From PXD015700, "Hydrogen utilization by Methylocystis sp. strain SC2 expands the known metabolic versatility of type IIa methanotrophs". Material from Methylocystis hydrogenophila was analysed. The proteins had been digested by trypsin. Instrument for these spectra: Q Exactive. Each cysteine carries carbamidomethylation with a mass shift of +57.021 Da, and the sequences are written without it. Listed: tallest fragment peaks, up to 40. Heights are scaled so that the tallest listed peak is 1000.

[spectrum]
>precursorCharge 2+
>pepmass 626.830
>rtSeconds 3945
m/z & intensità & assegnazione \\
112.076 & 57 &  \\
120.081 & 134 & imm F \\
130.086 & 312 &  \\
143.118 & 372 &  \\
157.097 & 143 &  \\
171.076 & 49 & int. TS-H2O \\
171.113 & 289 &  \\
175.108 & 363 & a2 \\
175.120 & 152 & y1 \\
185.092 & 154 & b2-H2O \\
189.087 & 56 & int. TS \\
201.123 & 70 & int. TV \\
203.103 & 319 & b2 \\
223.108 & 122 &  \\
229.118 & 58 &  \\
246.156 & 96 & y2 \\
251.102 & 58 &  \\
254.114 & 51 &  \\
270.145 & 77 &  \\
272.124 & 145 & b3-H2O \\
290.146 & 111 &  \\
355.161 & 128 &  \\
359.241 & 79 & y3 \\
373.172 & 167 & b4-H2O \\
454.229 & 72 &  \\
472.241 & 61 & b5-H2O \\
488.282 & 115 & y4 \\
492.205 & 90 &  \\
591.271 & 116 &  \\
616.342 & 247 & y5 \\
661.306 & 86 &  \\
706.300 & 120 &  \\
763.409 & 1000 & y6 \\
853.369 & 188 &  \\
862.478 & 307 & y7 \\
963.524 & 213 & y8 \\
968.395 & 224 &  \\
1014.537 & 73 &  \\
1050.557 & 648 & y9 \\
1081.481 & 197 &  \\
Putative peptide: TTSTVFQELAR, 99%
PTMs: none
Elemental formula: C54H89N15O19
Calculated mass: 1251.6459 Da
Explained intensity: 60%
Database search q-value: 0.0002
Residues the ladder does not order: none